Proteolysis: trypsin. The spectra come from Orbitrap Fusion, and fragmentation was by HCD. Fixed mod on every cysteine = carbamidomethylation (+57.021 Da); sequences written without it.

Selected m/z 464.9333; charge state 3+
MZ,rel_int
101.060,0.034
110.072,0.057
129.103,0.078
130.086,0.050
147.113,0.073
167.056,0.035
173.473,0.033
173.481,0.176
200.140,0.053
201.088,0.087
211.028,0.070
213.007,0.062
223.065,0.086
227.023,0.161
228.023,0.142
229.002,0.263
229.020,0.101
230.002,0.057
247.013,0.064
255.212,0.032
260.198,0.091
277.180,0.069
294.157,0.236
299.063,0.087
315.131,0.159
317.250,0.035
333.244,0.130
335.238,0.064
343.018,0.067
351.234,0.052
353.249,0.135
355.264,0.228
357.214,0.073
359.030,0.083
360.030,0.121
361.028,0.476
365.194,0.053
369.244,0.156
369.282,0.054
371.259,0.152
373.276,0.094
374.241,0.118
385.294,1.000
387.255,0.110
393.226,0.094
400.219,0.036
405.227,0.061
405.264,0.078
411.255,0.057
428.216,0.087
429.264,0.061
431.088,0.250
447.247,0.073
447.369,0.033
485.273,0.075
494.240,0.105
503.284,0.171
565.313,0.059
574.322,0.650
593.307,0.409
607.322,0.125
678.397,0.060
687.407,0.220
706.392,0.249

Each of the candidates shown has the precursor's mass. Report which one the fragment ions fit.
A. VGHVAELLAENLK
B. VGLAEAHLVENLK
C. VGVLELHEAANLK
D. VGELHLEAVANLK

Option A. Count the b and y ions that match: 10 for A, 4 for B, 4 for C and 4 for D.

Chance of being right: 0.99
Matched peaks: 110.072 imm H; 129.103 a2; 130.086 y1-NH3; 147.113 y1; 260.198 y2; 294.157 b3; 315.131 internal AEN; 357.214 y3-NH3; 365.194 internal GHVA; 374.241 y3; 393.226 b4; 428.216 internal LAEN; 485.273 y4-H2O; 503.284 y4; 565.313 a6; 574.322 y5; 593.307 b6; 678.397 a7; 687.407 y6; 706.392 b7